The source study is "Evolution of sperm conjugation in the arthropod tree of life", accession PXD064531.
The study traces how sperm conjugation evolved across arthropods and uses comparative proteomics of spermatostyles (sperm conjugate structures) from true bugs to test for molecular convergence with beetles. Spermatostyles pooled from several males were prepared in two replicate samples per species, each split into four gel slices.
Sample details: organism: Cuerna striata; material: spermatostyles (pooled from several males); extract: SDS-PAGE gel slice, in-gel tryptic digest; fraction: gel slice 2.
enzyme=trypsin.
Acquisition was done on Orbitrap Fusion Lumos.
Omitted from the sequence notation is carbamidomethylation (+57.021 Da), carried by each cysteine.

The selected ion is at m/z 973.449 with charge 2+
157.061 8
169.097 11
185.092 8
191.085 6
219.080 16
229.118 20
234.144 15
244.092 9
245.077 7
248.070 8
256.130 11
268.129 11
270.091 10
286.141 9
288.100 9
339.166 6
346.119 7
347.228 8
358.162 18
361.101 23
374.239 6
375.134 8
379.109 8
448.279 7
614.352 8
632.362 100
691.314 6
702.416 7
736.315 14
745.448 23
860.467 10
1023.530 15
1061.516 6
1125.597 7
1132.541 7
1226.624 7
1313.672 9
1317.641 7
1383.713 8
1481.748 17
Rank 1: MSCSPASTTYDLPSTLSK
Confidence: 0.99
PTMs: only the fixed ones
Elemental formula: C81H132N20O31S2
Calculated mass: 1944.8809 Da
Bonds covered: 10 of 17
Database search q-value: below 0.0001
Neutral mass: 1944.883 Da
Residues whose order the peaks leave open: M1-S2, S4-P5, A6-T9, P13-S14, S17-K18
Fragment assignments:
157.061 8 unknown
169.097 11 internal-PA
185.092 8 internal-SP
191.085 6 a2
219.080 16 b2
229.118 20 internal-DL
234.144 15 y2
244.092 9 unknown
245.077 7 unknown
248.070 8 internal-SC
256.130 11 internal-SPA
268.129 11 internal-PST-H2O
270.091 10 unknown
286.141 9 internal-PST
288.100 9 unknown
339.166 6 unknown
346.119 7 unknown
347.228 8 y3
358.162 18 unknown
361.101 23 b3-H2O
374.239 6 unknown
375.134 8 unknown
379.109 8 b3
448.279 7 y4
614.352 8 y6-H2O
632.362 100 y6
691.314 6 unknown
702.416 7 unknown
736.315 14 unknown
745.448 23 y7
860.467 10 y8
1023.530 15 y9
1061.516 6 unknown
1125.597 7 unknown
1132.541 7 unknown
1226.624 7 unknown
1313.672 9 unknown
1317.641 7 unknown
1383.713 8 y13
1481.748 17 unknown